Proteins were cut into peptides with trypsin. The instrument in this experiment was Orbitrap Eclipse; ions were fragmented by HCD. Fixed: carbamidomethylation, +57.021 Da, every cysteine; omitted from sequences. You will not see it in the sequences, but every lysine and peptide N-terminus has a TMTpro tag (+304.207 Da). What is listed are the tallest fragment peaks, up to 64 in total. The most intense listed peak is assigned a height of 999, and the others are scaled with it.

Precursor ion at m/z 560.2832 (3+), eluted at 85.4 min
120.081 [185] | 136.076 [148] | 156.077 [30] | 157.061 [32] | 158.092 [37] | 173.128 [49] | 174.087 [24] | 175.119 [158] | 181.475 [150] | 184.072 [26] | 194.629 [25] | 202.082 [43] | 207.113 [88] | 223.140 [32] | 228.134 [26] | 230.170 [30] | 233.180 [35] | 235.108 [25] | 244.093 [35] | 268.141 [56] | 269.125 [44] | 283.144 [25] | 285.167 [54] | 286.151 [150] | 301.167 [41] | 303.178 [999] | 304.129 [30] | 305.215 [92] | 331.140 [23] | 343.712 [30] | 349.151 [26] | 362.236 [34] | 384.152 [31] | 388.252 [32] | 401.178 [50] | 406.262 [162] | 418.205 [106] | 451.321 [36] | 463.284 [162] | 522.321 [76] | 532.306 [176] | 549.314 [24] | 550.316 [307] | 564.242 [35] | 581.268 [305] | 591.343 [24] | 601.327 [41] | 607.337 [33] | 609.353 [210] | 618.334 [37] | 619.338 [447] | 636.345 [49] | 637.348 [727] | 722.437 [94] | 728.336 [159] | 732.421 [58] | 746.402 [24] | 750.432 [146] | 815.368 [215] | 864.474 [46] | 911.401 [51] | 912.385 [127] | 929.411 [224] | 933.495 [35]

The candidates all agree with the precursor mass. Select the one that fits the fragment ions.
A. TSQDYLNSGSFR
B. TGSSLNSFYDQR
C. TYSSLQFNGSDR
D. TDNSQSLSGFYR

B fits best. Match counts for b and y ions: 2 for A, 13 for B, 2 for C and 2 for D.

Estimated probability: 99%
Matched peaks: imm(F) = 120.081, imm(Y) = 136.076, y1-NH3 = 158.092, internal-NS-CO = 174.087, y1 = 175.119, internal-NS-H2O = 184.072, internal-NS = 202.082, internal-SF-CO = 207.113, internal-LN = 228.134, internal-SF = 235.108, internal-DQ = 244.093, y2-H2O = 285.167, y2-NH3 = 286.151, y2 = 303.178, cleaved tag = 305.215, internal-NSF-H2O = 331.140, internal-NSF = 349.151, y3-NH3 = 401.178, b1 = 406.262, y3 = 418.205, b2 = 463.284, a3 = 522.321, b3-H2O = 532.306, b3 = 550.316, y4-NH3 = 564.242, y4 = 581.268, a4 = 609.353, b4-H2O = 619.338, b4 = 637.348, a5 = 722.437, y5 = 728.336, b5-H2O = 732.421, b5 = 750.432, y6 = 815.368, b6 = 864.474, y7-H2O = 911.401, y7-NH3 = 912.385, y7 = 929.411, b7-H2O = 933.495